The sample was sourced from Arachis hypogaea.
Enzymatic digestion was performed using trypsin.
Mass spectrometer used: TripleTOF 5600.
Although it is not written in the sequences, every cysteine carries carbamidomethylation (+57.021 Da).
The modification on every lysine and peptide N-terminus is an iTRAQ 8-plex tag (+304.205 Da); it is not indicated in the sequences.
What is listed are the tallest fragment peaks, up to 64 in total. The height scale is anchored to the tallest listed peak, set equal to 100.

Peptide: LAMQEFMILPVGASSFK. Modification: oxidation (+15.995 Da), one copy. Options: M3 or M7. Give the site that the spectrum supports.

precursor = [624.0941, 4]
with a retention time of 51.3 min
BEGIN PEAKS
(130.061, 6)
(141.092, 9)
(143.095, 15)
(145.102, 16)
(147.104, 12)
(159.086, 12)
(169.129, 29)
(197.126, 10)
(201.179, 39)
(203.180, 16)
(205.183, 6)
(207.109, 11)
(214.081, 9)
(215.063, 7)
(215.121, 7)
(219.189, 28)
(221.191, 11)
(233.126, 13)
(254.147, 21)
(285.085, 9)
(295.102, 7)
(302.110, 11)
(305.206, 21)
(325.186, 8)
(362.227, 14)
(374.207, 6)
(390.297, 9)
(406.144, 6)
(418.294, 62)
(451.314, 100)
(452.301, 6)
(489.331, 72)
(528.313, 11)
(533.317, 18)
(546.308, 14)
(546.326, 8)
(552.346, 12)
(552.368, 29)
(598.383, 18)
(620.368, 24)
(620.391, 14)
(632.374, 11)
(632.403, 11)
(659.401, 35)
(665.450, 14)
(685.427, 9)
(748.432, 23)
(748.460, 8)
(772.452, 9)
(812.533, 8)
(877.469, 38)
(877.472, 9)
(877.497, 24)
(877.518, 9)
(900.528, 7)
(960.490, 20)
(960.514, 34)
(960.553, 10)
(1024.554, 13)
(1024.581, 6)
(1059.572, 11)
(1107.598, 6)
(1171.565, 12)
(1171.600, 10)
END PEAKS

So it is M7: LAMQEFM[Oxidation]ILPVGASSFK. b3 at 620.368, b4 at 748.432 and b6 at 1024.554: consistent with M7, not with M3.

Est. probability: 0.99
Peaks accounted for: y1 451.314, y2 598.383, y3 685.427, y4 772.452, b1 418.294, b2 489.331, b3 620.368, b4 748.432, b5 877.472, b6 1024.554, b7 1171.565, a1 390.297, PVG internal 254.147, PVGA internal 325.186, M[Oxidation]IL internal 374.207